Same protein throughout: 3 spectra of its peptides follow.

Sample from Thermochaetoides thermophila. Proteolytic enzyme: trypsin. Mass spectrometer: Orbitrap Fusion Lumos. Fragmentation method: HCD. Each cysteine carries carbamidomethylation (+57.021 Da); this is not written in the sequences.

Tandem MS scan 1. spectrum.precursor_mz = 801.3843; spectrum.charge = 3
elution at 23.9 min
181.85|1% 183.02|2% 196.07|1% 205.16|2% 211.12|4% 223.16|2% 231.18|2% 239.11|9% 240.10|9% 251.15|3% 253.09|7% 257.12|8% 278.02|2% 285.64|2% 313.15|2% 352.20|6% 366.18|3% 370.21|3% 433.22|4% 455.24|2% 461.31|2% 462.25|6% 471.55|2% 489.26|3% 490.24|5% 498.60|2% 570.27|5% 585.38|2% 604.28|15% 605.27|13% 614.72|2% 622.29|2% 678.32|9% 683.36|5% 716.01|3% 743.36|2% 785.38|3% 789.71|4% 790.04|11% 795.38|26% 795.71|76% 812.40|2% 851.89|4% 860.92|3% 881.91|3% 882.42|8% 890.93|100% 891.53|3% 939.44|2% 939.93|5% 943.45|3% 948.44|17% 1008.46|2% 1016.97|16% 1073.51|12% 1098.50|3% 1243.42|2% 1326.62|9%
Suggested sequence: QQLHDPNSRPGASAMEIHGNSR
Certainty: 0.99
Explained peaks: 223.16 [internal-LH-CO], 239.11 [b2-H2O], 240.10 [b2-NH3], 251.15 [internal-LH], 253.09 [internal-HD], 257.12 [b2], 285.64 [y5++], 313.15 [internal-PGAS], 352.20 [b3-H2O], 366.18 [internal-LHD], 370.21 [b3], 433.22 [y4], 455.24 [internal-PNSR], 489.26 [b4-H2O], 490.24 [b4-NH3], 570.27 [y5], 604.28 [b5-H2O], 605.27 [b5-NH3], 622.29 [b5], 678.32 [y19+++], 683.36 [y6], 716.01 [y20+++], 785.38 [y15++], 795.38 [precursor-H2O+++], 795.71 [precursor-NH3+++], 812.40 [y7], 851.89 [b16-NH3++], 882.42 [y17-NH3++], 890.93 [y17++], 939.44 [y18-H2O++], 939.93 [y18-NH3++], 943.45 [y8], 948.44 [y18++], 1008.46 [y19-NH3++], 1016.97 [y19++], 1073.51 [y20++], 1326.62 [y13]

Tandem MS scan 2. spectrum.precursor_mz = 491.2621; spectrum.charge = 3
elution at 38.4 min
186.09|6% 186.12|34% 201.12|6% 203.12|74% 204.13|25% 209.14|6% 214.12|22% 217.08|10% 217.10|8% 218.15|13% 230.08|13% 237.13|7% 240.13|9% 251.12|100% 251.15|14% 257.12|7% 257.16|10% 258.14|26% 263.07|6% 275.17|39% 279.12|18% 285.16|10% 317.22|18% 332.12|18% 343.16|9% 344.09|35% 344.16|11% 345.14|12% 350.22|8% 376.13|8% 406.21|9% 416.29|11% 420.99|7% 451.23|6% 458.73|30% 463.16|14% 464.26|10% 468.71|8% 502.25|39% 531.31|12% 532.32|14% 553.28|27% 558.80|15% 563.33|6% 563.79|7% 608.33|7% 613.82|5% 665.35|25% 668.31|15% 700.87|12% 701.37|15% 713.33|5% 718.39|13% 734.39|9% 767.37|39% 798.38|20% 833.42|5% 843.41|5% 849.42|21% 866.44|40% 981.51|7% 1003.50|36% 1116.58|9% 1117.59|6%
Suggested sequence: AANVIHVVDFGMAK
Certainty: 0.98
Explained peaks: 201.12 [y2-NH3], 218.15 [y2], 257.12 [b3], 285.16 [internal-ANV], 350.22 [internal-VIH], 406.21 [y4], 451.23 [internal-HVVD], 464.26 [internal-NVIH], 502.25 [y9++], 553.28 [y5], 558.80 [y10++], 608.33 [y11++], 665.35 [y12++], 668.31 [y6], 700.87 [y13++], 701.37 [y13++ M+1], 767.37 [y7], 849.42 [y8-NH3], 866.44 [y8], 1003.50 [y9], 1116.58 [y10]

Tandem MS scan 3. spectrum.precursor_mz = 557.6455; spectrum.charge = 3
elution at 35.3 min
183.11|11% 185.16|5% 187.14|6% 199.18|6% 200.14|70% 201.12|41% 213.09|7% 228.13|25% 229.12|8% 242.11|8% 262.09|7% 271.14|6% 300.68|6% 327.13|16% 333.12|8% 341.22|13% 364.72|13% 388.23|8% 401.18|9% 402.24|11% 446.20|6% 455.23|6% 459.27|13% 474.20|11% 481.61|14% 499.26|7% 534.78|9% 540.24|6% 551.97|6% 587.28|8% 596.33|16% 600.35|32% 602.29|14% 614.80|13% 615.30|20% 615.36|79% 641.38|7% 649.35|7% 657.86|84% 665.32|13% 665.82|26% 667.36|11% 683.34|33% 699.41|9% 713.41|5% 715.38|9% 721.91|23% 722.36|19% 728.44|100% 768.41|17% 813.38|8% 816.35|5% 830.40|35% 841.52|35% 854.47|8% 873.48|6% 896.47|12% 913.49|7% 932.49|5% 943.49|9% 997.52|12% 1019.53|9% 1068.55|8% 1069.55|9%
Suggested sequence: DIKPDNFLIGRPGTK
Certainty: 0.99
Explained peaks: 201.12 [a2], 213.09 [internal-PD], 229.12 [b2], 327.13 [internal-PDN], 364.72 [y7++], 402.24 [y4], 455.23 [internal-KPDN], 474.20 [internal-PDNF], 481.61 [y13+++], 551.97 [precursor-NH3+++], 587.28 [internal-PDNFL], 615.36 [y6], 649.35 [y12-NH3++], 657.86 [y12++], 665.32 [b6-H2O], 683.34 [b6], 721.91 [y13++], 728.44 [y7], 813.38 [b7-NH3], 830.40 [b7], 841.52 [y8], 943.49 [b8]

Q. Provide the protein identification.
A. non-specific serine/threonine protein kinase (CTHT_0045140, G0S9A6, Chaetomium thermophilum).

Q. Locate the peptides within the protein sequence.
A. DIKPDNFLIGRPGTK (118-132), AANVIHVVDFGMAK (133-146), QQLHDPNSRPGASAMEIHGNSR (295-316).

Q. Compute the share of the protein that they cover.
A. A total of 51 of 444 residues (11%).